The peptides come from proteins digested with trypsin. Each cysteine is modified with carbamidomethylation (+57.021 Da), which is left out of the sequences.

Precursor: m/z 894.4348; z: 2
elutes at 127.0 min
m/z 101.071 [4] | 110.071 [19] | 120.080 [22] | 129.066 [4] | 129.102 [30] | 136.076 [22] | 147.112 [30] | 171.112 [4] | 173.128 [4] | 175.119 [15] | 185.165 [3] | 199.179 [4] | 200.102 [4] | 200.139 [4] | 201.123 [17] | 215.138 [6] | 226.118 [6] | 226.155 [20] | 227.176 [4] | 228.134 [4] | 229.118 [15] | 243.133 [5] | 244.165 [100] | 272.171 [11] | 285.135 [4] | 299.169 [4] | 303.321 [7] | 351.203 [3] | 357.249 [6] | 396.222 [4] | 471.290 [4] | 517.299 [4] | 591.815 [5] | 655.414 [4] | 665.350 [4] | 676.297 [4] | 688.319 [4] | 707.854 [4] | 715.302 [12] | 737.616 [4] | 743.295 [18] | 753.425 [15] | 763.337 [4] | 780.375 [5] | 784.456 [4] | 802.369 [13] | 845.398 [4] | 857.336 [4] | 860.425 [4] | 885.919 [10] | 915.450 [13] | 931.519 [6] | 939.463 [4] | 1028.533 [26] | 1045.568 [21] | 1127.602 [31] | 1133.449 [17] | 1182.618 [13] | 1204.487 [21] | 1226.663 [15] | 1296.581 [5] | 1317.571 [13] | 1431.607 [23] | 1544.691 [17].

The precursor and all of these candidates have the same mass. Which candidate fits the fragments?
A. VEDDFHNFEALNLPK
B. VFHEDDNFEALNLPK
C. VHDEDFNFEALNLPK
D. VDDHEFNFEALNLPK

Choice A, VEDDFHNFEALNLPK.

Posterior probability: 0.99
Peaks accounted for: {"imm(H)": 110.071, "imm(F)": 120.080, "y1-H2O": 129.102, "y1": 147.112, "int LN-CO": 200.139, "a2": 201.123, "y2-H2O": 226.155, "int LN": 228.134, "b2": 229.118, "y2": 244.165, "int FH": 285.135, "int ALN": 299.169, "y3": 357.249, "y4": 471.290, "y10^2+": 591.815, "y6": 655.414, "y11^2+": 665.350, "a6": 715.302, "b6": 743.295, "y13^2+": 780.375, "y7": 784.456, "b7": 857.336, "precursor-NH3^2+": 885.919, "y8": 931.519, "y9-NH3": 1028.533, "y9": 1045.568, "b9": 1133.449, "y10": 1182.618, "b10": 1204.487, "b11": 1317.571, "b12": 1431.607, "b13": 1544.691}